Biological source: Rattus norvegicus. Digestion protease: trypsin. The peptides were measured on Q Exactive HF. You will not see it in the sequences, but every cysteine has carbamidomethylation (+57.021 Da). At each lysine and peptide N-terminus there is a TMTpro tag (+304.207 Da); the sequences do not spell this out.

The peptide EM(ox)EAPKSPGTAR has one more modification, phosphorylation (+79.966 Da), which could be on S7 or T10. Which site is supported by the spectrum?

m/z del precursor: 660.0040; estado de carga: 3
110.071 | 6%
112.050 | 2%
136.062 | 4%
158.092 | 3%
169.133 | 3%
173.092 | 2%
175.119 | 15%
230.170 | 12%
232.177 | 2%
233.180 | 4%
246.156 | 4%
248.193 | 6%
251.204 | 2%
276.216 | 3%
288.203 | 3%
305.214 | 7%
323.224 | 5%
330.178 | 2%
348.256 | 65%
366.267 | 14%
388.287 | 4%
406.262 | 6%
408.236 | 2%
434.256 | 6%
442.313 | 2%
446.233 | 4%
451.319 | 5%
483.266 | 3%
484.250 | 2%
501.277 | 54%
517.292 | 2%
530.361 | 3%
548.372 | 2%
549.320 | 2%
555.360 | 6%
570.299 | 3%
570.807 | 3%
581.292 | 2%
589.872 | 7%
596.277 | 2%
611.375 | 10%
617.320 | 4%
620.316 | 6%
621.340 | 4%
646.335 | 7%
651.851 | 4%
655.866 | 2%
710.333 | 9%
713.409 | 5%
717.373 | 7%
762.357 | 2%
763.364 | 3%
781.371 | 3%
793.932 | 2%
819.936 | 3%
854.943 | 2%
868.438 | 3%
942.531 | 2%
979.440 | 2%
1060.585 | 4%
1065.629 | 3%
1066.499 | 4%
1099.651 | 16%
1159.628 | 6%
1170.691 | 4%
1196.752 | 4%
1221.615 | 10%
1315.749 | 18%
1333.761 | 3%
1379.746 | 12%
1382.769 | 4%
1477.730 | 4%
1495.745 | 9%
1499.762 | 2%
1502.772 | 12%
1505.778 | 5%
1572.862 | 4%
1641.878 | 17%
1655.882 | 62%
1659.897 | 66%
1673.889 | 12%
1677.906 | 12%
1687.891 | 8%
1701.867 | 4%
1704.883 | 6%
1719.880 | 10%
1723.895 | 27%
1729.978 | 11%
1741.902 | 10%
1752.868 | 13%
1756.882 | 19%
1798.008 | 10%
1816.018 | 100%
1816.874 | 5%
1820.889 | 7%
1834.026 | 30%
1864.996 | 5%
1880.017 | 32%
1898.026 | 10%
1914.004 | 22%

The residue carrying it is S7: EM(ox)EAPKS(ph)PGTAR. The modification must be on S7, not on T10, to fit y5 at 501.277 and b7 at 1477.730.

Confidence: high, 99%
Fragment ions: 158.092 = y1-NH3, 175.119 = y1, 246.156 = y2, 305.214 = tag ion, 330.178 = y3-NH3, 406.262 = a1, 434.256 = b1, 483.266 = y5-H2O, 484.250 = y5-NH3, 501.277 = y5, 517.292 = b2-CH4SO, 570.299 = y6-H3PO4, 581.292 = b2, 646.335 = b3-CH4SO, 655.866 = b6^2, 710.333 = b3, 717.373 = b4-CH4SO, 763.364 = b4-H2O, 781.371 = b4, 1099.651 = y8-H3PO4, 1170.691 = y9-H3PO4, 1379.746 = b7-H3PO4, 1477.730 = b7